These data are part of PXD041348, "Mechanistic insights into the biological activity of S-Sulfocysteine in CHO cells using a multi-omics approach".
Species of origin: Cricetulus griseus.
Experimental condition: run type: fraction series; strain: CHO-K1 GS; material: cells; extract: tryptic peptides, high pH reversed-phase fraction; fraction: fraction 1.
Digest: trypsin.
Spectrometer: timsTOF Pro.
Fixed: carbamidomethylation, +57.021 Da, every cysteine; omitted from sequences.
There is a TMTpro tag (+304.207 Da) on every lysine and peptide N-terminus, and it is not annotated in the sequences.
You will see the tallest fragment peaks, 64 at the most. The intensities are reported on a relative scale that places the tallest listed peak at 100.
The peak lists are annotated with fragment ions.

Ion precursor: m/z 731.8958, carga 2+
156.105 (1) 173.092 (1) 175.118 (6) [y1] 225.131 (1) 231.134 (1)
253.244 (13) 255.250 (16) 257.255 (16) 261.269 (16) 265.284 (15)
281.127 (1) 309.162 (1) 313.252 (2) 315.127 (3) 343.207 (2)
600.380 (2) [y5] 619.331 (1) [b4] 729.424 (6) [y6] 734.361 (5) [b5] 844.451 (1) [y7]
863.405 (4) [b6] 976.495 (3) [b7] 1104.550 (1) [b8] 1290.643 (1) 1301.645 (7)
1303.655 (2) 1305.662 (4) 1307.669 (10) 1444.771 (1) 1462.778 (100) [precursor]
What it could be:
1) GGAEDELQALR (confidence 0.90)
PTMs: only the fixed ones
Formula: C55[13C]7H104N16[15N]2O22
Theoretical neutral mass: 1461.7748 Da
Bonds covered: 6 of 10
Source protein: Plectin (LOC113834516, A0A8C2MMF7)
Species: Cricetulus griseus
Residues whose order the peaks leave open: G1-E4, A9-L10